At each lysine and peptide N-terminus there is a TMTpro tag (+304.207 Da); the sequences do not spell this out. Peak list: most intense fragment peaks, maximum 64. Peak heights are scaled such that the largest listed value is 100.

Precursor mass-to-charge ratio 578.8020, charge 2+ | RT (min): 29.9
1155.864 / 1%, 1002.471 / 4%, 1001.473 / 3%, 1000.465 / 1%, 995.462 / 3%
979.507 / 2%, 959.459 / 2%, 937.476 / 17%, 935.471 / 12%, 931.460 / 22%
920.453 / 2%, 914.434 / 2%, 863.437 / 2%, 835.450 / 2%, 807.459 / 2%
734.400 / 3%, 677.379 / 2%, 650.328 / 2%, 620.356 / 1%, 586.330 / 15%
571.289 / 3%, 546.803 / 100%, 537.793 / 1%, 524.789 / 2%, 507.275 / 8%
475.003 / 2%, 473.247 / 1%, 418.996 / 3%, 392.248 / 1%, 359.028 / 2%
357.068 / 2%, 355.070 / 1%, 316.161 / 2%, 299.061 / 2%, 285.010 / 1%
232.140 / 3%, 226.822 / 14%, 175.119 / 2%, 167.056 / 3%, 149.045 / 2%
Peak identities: 175.119 -> y1, 650.328 -> y6, 392.248 -> b1, 507.275 -> b2, 620.356 -> b3, 677.379 -> b4, 734.400 -> b5, 835.450 -> b6, 473.247 -> y5-CH4SO, 586.330 -> y6-CH4SO, 546.803 -> p-CH4SO 2+
Top candidate: SDLGGTM(+15.99)R
Confidence: high, 90%
Runners-up: none close
Theoretical neutral mass: 1155.5879 Da; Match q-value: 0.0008; Order taken from the database: none

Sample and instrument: The proteins underwent trypsin digestion. MS used: Orbitrap Fusion Lumos.